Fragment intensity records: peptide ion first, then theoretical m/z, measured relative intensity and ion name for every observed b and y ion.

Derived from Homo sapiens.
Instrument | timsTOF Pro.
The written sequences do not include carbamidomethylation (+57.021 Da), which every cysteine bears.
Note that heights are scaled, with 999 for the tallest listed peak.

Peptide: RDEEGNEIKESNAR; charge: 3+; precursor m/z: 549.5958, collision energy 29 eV
{246.156, 288} y2+ | {272.135, 208} b2+ | {352.688, 163} y6++ | {360.199, 140} y3+ |
{401.178, 220} b3+ | {409.230, 148} y7++ | {415.667, 201} b7++ | {447.231, 276} y4+ |
{473.751, 155} y8++ | {530.221, 246} b4+ | {559.283, 242} y10++ | {576.274, 916} y5+ |
{587.242, 284} b5+ | {600.778, 329} b10++ | {701.285, 371} b6+ | {704.369, 999} y6+ |
{817.453, 144} y7+ | {830.328, 360} b7+ | {943.412, 155} b8+ | {946.495, 38} y8+

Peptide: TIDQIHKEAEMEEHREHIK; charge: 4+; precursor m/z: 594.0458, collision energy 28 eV
{215.139, 724} b2+ | {260.197, 642} y2+ | {354.687, 489} b6++ | {397.256, 316} y3+ |
{410.233, 530} y6++ | {526.298, 581} y4+ | {571.309, 418} b5+ | {604.796, 418} y9++ |
{648.816, 245} b11++ | {669.317, 612} y10++ | {682.399, 377} y5+ | {708.367, 418} b6+ |
{769.357, 550} y12++ | {833.404, 999} y13++ | {901.934, 968} y14++ | {924.439, 816} b15++ |
{1337.627, 693} y10+

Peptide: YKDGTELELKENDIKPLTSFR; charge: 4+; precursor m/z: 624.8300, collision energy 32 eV
{283.134, 176} b5++ | {292.166, 141} b2+ | {360.706, 108} y6++ | {404.198, 217} b7++ |
{407.193, 111} b3+ | {409.219, 68} y3+ | {424.753, 100} y7++ | {481.295, 279} y8++ |
{510.267, 398} y4+ | {565.262, 173} b5+ | {589.309, 27} b10++ | {595.830, 162} y10++ |
{623.351, 179} y5+ | {660.351, 30} y11++ | {694.304, 181} b6+ | {710.851, 303} b12++ |
{720.404, 999} y6+ | {724.399, 287} y12++ | {768.365, 360} b13++ | {780.941, 32} y13++ |
{807.388, 62} b7+ | {824.907, 292} b14++ | {845.462, 144} y14++ | {848.499, 133} y7+ |
{888.954, 27} b15++ | {902.004, 138} y15++ | {936.431, 30} b8+ | {966.525, 32} y16++ |
{1049.515, 100} b9+ | {1076.610, 130} y9+ | {1319.695, 35} y11+

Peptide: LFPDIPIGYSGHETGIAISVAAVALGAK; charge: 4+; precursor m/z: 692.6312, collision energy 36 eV
{218.150, 387} y2+ | {261.160, 225} b2+ | {275.171, 342} y3+ | {388.255, 600} y4+ |
{400.255, 326} y9++ | {459.293, 410} y5+ | {473.239, 264} b4+ | {500.314, 56} y11++ |
{558.361, 438} y6+ | {586.324, 286} b5+ | {629.398, 690} y7+ | {649.332, 573} b12++ |
{683.376, 292} b6+ | {700.435, 999} y8+ | {799.504, 230} y9+ | {804.459, 275} y17++ |
{849.430, 309} b16++ | {886.536, 298} y10+ | {986.529, 225} y21++ | {999.620, 129} y11+ |
{1016.545, 62} b9+ | {1043.071, 62} y22++ | {1091.597, 258} y23++ | {1297.658, 399} b12+ |
{1697.853, 135} b16+

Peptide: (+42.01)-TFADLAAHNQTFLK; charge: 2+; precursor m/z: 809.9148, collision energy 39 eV
{260.197, 697} y2+ | {362.171, 513} b3+ | {407.265, 828} y3+ | {477.198, 999} b4+ |
{590.282, 644} b5+ | {661.319, 762} b6+ | {750.414, 394} y6+ | {1029.548, 802} y9+ |
{1142.632, 381} y10+ | {1212.564, 434} b11+ | {1359.633, 276} b12+

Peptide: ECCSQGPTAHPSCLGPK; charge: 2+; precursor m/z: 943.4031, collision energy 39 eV
{301.187, 611} y3+ | {574.302, 716} y5+ | {722.223, 999} b6+ | {758.387, 984} y7+ |
{895.445, 790} y8+ | {991.361, 775} b9+ | {1128.420, 403} b10+ | {1221.604, 373} y12+

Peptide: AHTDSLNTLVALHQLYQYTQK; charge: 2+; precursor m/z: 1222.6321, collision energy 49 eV
{425.178, 405} b4+ | {512.210, 324} b5+ | {539.282, 770} y4+ | {625.294, 621} b6+ |
{667.341, 580} y5+ | {739.337, 324} b7+ | {830.404, 526} y6+ | {840.385, 999} b8+ |
{953.469, 283} b9+ | {1052.537, 283} b10+ | {1123.574, 324} b11+ | {1321.690, 283} y10+ |
{1392.727, 500} y11+ | {1491.795, 162} y12+

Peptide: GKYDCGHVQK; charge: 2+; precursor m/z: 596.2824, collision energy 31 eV
{275.171, 232} y2+ | {349.187, 999} b3+ | {374.240, 929} y3+ | {464.214, 743} b4+ |
{568.320, 743} y5+ | {624.245, 883} b5+ | {728.351, 488} y6+ | {818.325, 790} b7+ |
{843.378, 558} y7+ | {917.393, 279} b8+ | {1006.441, 976} y8+ | {1045.452, 488} b9+

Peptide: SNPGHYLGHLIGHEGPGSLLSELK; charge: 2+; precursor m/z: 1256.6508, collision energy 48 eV
{476.271, 999} y4+ | {493.215, 509} b5+ | {656.279, 189} b6+ | {702.440, 434} y6+ |
{769.363, 415} b7+ | {943.546, 189} y9+

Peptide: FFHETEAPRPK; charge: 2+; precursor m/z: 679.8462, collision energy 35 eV
{295.144, 190} b2+ | {400.267, 247} y3+ | {432.203, 999} b3+ | {497.319, 752} y4+ |
{561.246, 485} b4+ | {568.357, 818} y5+ | {662.293, 380} b5+ | {697.399, 571} y6+ |
{791.336, 95} b6+ | {798.447, 723} y7+ | {862.373, 542} b7+ | {927.489, 733} y8+ |
{1064.548, 276} y9+